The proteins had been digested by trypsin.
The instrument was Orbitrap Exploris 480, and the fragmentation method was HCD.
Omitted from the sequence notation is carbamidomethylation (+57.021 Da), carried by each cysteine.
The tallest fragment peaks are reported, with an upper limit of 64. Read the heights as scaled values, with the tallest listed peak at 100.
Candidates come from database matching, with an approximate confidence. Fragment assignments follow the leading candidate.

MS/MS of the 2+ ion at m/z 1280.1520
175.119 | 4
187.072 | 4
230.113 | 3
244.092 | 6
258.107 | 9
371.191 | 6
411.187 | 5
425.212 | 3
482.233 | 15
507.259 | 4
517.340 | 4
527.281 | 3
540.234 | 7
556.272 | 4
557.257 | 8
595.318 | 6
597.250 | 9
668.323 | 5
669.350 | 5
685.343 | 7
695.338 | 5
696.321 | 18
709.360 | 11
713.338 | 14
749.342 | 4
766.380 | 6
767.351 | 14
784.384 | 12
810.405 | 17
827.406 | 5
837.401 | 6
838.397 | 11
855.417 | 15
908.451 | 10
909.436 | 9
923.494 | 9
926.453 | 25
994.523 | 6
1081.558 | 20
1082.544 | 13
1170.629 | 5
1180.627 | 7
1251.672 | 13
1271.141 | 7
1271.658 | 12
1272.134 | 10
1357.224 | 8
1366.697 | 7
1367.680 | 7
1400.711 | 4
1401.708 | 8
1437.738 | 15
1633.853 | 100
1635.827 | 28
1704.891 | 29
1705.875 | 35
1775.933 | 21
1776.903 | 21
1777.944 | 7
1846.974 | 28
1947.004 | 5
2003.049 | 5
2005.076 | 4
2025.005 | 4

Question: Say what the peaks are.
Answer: 175.12 = y1, 425.21 = y3, 482.23 = y4, 595.32 = y5, 709.36 = y6, 810.41 = y7, 923.49 = y8, 994.52 = y9, 1081.56 = y10, 1180.63 = y11, 1251.67 = y12, 1366.70 = y13, 1437.74 = y14, 1633.85 = y16, 1704.89 = y17, 1775.93 = y18, 1846.97 = y19, 2003.05 = y21, 258.11 = b2, 371.19 = b3, 557.26 = b5, 713.34 = b7, 784.38 = b8, 855.42 = b9, 926.45 = b10, 411.19 = b4-17, 540.23 = b5-17, 597.25 = b6-17, 695.34 = b7-18, 696.32 = b7-17, 766.38 = b8-18, 767.35 = b8-17, 837.40 = b9-18, 838.40 = b9-17, 908.45 = b10-18, 909.44 = b10-17, 1947.00 = b21-18, 230.11 = a2, 1271.14 = precursor-18^2, 1271.66 = precursor-17^2, 187.07 = internal GE, 244.09 = internal GEG

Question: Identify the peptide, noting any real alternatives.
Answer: QELGEGVAAAPVADAVSALTNLGYSR
How sure: 0.99

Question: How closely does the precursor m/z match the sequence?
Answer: The m/z calculates to 1280.1561, so the error is -3.2 ppm.

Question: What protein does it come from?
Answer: Holliday junction branch migration complex subunit RuvA (ruvA, Q1MC53, Rhizobium johnstonii), residues 146 to 171; the same sequence is also encoded elsewhere (other genes: 1).

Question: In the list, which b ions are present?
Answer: b2, b3, b5, b7, b8, b9 and b10.